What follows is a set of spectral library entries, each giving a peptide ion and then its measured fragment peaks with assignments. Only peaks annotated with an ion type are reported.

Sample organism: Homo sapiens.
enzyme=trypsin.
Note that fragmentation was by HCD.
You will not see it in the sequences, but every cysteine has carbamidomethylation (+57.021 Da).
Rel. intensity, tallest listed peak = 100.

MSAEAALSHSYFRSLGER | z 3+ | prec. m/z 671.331
110.073/5 (immonium H),120.082/10 (immonium F),131.083/4 (int SA-CO),159.078/9 (int SA),173.093/5 (int AE-CO),175.120/20 (y1),191.086/25 (a2),201.071/12 (b2-H2O)
201.088/13 (int AE),219.081/21 (b2),272.105/31 (b3-H2O),288.120/13 (int SAE),290.119/10 (b3),304.164/2 (y2),359.159/7 (int SAEA),391.168/6 (a4)
419.161/7 (b4),490.203/4 (b5),557.790/6 (y9^2+),561.305/3 (y5),598.640/8 (y16^3+),598.977/10 (y16^3+ M+1),626.318/14 (y10^2+),626.821/17 (y10^2+ M+1)
627.649/14 (y17^3+),665.657/5 (prec-NH3^3+),726.377/60 (y12^2+),753.388/7 (y13-NH3^2+),761.896/83 (y13^2+),788.907/5 (y14-NH3^2+),797.414/100 (y14^2+),852.934/7 (y15-H2O^2+)
853.432/11 (y15-H2O^2+ M+1),861.937/51 (y15^2+),888.937/8 (y16-NH3^2+),897.456/72 (y16^2+),931.968/11 (y17-H2O^2+),940.972/70 (y17^2+),1097.544/5 (y9-NH3)
Estimated confidence: 99%

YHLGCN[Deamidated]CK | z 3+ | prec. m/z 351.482
74.061/4 (y1^2+),84.081/61 (immonium K-NH3),86.097/91 (immonium L/I),101.108/4 (immonium K),110.072/49 (immonium H),129.102/67 (y1-H2O),130.086/26 (y1-NH3),133.043/44 (immonium C(cam))
136.076/54 (immonium Y),147.113/41 (y1),171.113/6 (int LG),211.589/5 (y3^2+),223.155/6 (int HL-CO),248.070/9 (int CN[Deamidated]-CO),251.150/11 (int HL),273.134/10 (a2)
276.064/10 (int CN[Deamidated]),289.132/9 (y2-H2O),290.116/10 (y2-NH3),291.604/5 (y4^2+),301.129/97 (b2),307.143/100 (y2),404.160/5 (y3-H2O),405.144/5 (y3-NH3)
414.213/33 (b3),422.170/50 (y3),471.235/15 (b4),565.175/5 (y4-NH3),582.203/4 (y4)
Estimated confidence: 99%

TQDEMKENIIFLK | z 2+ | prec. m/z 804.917
101.071/12 (immonium Q),120.081/61 (immonium F),129.102/85 (y1-H2O),130.086/41 (y1-NH3),147.113/100 (y1),212.103/13 (b2-H2O),213.087/11 (b2-NH3),230.114/77 (b2)
233.165/18 (int IF-CO),242.187/11 (y2-H2O),244.093/13 (int QD),245.077/12 (int DE),260.197/81 (y2),261.160/14 (int IF),328.114/9 (b3-NH3),345.141/39 (b3)
407.265/95 (y3),456.172/9 (b4-H2O),474.183/33 (b4),485.274/11 (int KENI),488.705/13 (b8^2+),520.349/30 (y4),545.248/19 (b9^2+),605.223/16 (b5)
690.365/27 (y11^2+),745.885/15 (y12-NH3^2+),747.478/15 (y6),754.396/10 (y12^2+),795.917/11 (prec-H2O^2+),796.414/16 (prec-H2O^2+ M+1),862.366/9 (b7),876.525/32 (y7)
976.406/24 (b8),1004.613/35 (y8),1061.500/9 (a9),1089.488/51 (b9),1135.655/28 (y9),1202.573/30 (b10),1264.703/14 (y10),1349.641/16 (b11)
1379.725/40 (y11)
Estimated confidence: 99%